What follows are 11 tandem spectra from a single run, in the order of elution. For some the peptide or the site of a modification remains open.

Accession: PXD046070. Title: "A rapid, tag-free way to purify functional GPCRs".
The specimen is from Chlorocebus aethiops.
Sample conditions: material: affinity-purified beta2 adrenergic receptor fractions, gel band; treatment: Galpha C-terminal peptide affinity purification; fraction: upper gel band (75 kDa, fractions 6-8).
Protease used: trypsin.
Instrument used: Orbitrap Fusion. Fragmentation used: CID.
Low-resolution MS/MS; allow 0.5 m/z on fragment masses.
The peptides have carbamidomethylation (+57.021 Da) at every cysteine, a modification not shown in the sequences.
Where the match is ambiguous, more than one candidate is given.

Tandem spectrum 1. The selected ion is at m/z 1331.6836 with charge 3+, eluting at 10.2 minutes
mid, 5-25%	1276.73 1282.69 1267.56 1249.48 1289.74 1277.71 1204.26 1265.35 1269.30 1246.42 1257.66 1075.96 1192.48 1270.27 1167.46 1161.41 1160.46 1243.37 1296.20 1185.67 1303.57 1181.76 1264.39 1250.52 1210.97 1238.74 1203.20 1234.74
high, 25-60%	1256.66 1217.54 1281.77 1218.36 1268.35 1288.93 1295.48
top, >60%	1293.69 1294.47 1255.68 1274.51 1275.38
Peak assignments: y12 = 1238.74
Assignment: SLEPRPWSSTDSDGSVRSMRPPVTKASSFSGISILTR at M+1, very weak; else MALLGLGLVSCAFFLAVNGLYSSSDDVIELTPSNFNR at M+2, very weak; else MALLGLGLVSCAFFLAVN[+0.9840]GLYSSSDDVIELTPSNFNR at M+1, very weak

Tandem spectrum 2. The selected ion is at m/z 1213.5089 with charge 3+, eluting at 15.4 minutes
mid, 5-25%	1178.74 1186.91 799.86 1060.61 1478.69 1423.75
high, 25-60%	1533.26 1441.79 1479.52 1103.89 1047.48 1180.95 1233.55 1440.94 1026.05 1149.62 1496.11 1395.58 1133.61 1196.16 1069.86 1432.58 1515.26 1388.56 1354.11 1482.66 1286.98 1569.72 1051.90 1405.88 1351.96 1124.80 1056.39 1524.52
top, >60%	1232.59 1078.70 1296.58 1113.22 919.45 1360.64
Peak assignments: no assignments
Assignment: unassigned

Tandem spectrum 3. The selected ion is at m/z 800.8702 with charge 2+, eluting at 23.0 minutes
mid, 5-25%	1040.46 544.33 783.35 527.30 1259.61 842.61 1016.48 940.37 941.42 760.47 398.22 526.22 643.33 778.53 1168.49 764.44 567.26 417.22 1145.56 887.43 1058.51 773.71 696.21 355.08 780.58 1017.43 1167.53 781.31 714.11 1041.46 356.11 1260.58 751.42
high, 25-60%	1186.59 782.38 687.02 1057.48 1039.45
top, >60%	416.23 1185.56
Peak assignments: y4 = 416.23, y5 = 544.33, y6 = 643.33, y8 = 887.43, y9 = 1016.48, y10 = 1145.56, y11 = 1259.61, y12 2+ = 687.02, b9 = 1057.48, b10 = 1185.56, y4-H2O = 398.22, y5-H2O = 526.22, y5-NH3 = 527.30, b5-H2O = 567.26, b8-H2O = 940.37, b9-H2O = 1039.45, b10-H2O = 1167.53, b10-NH3 = 1168.49, y4 isotope = 417.22, y9 isotope = 1017.43, b9 isotope = 1058.51, b10 isotope = 1186.59, y11 isotope = 1260.58
Assignment: EVLNEEDEVQPN[+0.9840]GK, very strong

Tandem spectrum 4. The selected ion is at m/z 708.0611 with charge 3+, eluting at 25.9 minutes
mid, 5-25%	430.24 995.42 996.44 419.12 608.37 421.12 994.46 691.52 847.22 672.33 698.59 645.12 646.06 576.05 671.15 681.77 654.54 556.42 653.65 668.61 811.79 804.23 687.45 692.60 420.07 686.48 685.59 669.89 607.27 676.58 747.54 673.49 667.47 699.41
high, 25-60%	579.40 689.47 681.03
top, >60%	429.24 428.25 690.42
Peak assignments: no assignments
Assignment: unknown

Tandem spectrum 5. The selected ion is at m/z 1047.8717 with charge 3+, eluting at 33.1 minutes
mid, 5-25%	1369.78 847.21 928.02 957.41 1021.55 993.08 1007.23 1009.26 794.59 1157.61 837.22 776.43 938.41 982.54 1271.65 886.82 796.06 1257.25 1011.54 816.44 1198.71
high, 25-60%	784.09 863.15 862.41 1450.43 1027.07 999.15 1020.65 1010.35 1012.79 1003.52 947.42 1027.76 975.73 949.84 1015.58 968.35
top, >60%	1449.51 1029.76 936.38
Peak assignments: y9 = 847.21, y10 = 1010.35, b8 = 863.15, b15 2+ = 794.59, b17 2+ = 886.82, b18 2+ = 936.38, b28 2+ = 1449.51, y10 isotope = 1011.54
Assignment: ASVENQPHSKPLPSDIAVIM[+15.9949]YTSGSTGLPK at M+1, moderate; else ASVEN[+0.9840]QPHSKPLPSDIAVIM[+15.9949]YTSGSTGLPK, very weak
A deamidated peptide is hard to tell from a heavier isotope of the unmodified one.

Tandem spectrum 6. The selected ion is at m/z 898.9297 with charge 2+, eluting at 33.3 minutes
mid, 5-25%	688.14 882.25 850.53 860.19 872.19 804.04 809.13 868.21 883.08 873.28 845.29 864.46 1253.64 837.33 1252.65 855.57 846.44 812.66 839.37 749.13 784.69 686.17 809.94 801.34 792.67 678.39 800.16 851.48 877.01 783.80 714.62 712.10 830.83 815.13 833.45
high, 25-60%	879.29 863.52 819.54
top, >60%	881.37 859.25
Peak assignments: y6 = 678.39, y8 = 850.53, y12 = 1252.65, y8-NH3 = 833.45, y8 isotope = 851.48
Assignment: CSALLSSDITASVNCAK, moderate

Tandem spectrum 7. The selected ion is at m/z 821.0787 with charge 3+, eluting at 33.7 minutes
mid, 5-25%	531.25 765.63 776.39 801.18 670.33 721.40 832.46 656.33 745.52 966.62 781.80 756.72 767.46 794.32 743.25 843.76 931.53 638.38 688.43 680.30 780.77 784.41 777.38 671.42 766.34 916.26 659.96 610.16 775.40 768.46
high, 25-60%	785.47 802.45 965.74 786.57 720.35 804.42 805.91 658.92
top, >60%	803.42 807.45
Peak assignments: y5 = 531.25, y7 = 745.52, y8 = 832.46, y9 = 931.53, y13 2+ = 680.30, y16 2+ = 843.76, b6 = 775.40, b13 2+ = 765.63, b16 2+ = 916.26, b17 2+ = 965.74
Assignment: FTFHLEPQTQATQVSDVPATSR at M+1, strong

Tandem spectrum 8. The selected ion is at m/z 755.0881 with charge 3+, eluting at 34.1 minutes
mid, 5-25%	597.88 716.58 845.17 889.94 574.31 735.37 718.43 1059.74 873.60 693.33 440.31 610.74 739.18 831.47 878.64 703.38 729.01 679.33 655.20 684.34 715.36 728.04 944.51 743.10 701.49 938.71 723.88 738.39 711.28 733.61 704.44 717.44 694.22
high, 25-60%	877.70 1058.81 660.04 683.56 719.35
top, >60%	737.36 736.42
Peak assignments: y5 = 574.31, y6 = 703.38, y7 = 831.47, y8 = 944.51, b11 2+ = 610.74, b12 2+ = 660.04, b13 2+ = 716.58, b15 2+ = 845.17, b16 2+ = 873.60, b19 2+ = 1058.81, b7-NH3 or y19-H2O 3+ = 711.28
Assignment: LQTVQSAHQILVLQEGELQK at M+1, strong

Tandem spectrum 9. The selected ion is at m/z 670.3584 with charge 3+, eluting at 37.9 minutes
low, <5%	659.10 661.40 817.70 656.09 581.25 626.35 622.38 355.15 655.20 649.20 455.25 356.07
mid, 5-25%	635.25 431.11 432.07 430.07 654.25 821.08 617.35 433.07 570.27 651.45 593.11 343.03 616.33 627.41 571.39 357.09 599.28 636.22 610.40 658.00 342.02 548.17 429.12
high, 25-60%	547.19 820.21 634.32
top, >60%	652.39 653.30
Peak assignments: y12 2+ = 599.28
Assignment: ALLALVCAVGSSQASGFTEK, very weak

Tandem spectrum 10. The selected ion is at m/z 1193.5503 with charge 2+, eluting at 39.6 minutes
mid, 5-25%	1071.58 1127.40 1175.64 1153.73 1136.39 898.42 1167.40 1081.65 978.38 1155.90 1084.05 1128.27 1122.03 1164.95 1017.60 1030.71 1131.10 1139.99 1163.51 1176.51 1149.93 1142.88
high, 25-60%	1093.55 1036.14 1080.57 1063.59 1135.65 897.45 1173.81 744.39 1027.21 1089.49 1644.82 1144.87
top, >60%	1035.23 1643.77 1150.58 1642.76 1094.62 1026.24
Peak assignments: y9 = 897.45, y16 = 1642.76, y20 2+ = 1080.57, b6 = 744.39, b19 2+ = 1035.23, y16 isotope = 1643.77
Assignment: LLCEDLPGTEDFVGHQGTVPSD, weak

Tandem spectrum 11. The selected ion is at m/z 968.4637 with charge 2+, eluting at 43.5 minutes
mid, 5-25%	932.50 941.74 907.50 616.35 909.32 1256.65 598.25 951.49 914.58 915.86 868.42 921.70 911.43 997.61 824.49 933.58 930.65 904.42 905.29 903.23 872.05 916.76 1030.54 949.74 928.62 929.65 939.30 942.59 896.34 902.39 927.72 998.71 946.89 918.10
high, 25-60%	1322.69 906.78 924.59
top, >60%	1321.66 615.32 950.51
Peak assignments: y9 = 906.78, y13 = 1321.66, b5 = 615.32, b9 = 1030.54, b11 = 1256.65, b5-NH3 = 598.25, b5 isotope = 616.35, y13 isotope = 1322.69
Assignment: NLCNIPCSALLSSDITAS, weak